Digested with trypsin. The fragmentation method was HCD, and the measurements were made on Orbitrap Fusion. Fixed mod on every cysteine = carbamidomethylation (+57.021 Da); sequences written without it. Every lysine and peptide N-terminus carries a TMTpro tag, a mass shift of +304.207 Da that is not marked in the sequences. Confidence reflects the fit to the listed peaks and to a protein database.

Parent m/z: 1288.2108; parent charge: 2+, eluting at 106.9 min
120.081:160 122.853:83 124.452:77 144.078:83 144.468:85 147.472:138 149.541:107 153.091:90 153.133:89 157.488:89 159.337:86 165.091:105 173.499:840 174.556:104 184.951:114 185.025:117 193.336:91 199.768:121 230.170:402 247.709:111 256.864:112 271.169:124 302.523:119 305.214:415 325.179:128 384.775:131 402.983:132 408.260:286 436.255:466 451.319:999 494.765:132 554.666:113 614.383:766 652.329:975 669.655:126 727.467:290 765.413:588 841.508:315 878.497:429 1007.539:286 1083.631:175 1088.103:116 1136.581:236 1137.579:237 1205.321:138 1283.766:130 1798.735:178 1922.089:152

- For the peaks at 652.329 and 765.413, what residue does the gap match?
  The residue matching the gap of 113.084 is leucine or isoleucine (L/I), residue mass 113.084.

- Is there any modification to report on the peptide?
  No, there is none to report.

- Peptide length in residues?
  17 residues long.

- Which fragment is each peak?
  * 305.21 = tag ion
* 408.26 = a_1
* 436.26 = b_1
* 451.32 = y_1
* 614.38 = y_2
* 652.33 = b_3
* 727.47 = y_3
* 765.41 = b_4
* 841.51 = y_4
* 878.50 = b_5
* 1007.54 = b_6
* 1083.63 = y_6
* 1136.58 = b_7
* 1137.58 = b_7 iso1

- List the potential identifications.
  MTDLLEEGVTVIENIYK
Confidence: 99%
Not ruled out: none

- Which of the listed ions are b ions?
  b1, b3, b4, b5, b6 and b7.

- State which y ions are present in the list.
  y1, y2, y3, y4 and y6.

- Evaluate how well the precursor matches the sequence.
  Computed m/z 1288.2129, giving -1.6 ppm error.